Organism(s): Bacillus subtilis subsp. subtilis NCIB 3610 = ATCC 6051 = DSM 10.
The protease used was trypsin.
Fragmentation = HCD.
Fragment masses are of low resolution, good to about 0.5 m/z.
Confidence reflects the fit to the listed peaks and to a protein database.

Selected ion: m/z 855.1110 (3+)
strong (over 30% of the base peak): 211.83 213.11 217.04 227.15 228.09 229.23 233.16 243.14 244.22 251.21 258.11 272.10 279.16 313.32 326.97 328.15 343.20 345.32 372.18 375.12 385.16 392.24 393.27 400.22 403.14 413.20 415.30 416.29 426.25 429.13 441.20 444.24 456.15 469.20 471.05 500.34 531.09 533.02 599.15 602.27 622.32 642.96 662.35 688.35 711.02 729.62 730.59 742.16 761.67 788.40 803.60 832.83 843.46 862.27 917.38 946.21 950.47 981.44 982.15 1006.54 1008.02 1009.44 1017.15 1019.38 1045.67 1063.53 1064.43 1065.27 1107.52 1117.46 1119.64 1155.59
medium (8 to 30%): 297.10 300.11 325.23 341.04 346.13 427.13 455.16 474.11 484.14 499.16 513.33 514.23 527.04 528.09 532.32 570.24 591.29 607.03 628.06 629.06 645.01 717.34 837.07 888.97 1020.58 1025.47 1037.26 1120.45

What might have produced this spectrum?
DTEGAGAAGGLGWSLLTYLQADLKR
P(correct): 99%

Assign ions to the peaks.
{"b2": 217.04, "b4": 403.14, "y3": 416.29, "b5": 474.11, "y4-NH3": 514.23, "y5 or b7": 602.27, "y12++": 711.02, "y7": 843.46, "y15++": 888.97, "b19++ or y16++": 917.38, "y17++": 946.21, "b20++ or y18++": 981.44, "y8": 1006.54, "y19++ or b21++": 1017.15, "y20++": 1045.67, "y9": 1107.52}

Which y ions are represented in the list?
y3, y7, y8, y9, y12, y15, y17 and y20.

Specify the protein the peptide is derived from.
Glycerate kinase (glxK, P42100), residues 243 to 267.